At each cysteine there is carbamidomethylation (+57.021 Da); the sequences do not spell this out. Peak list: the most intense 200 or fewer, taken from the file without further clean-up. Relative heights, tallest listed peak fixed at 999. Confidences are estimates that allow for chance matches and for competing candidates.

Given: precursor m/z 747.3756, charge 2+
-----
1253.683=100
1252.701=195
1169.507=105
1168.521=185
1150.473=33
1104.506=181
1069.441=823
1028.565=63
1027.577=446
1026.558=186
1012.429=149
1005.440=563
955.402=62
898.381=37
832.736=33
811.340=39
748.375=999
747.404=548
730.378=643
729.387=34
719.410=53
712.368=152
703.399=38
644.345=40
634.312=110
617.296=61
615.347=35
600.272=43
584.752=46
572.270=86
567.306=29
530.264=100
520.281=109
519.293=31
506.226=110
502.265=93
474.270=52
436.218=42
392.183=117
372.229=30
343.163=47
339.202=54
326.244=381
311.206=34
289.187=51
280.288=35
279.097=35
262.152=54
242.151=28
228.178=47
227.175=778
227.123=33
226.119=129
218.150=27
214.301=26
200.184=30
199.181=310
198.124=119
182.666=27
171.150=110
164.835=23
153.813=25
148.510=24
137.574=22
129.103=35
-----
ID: LLVVGGGSGGCTM[Oxidation]AAK (99%)
Modified residues: oxidation on M13
Molecular formula: C61H108N18O21S2
Intensity explained: 41%
Cleavages seen: 10 of 15
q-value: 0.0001
Source protein: Sulfide:quinone oxidoreductase, mitochondrial (LOC113494746, A0A7E5VLC4)
Residues: 33-48
Protein's organism: Trichoplusia ni
Measured neutral mass: 1492.737 Da
Interpreted peaks:
m/z 218.150: y2
m/z 289.187: y3
m/z 436.218: y4
m/z 811.340: y8
m/z 898.381: y9
m/z 955.402: y10
m/z 1012.429: y11
m/z 1069.441: y12
m/z 1168.521: y13
m/z 584.752: y13^2+
m/z 227.175: b2
m/z 326.244: b3
m/z 129.103: y1-H2O
m/z 1005.440: y12-CH4SO
m/z 1104.506: y13-CH4SO
m/z 199.181: a2
m/z 200.184: a2 iso1
m/z 228.178: b2 iso1

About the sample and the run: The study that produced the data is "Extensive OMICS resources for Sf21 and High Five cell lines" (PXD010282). The study's record names Spodoptera frugiperda and Trichoplusia ni. The sample: strain: High Five; material: cells; extract: tryptic peptides, high pH reversed-phase prefractionated; method: MaxQuant Andromeda peak list, HCD FTMS. The peptides result from digestion with trypsin. Charge deconvolution was applied to those fragments whose charge was readable.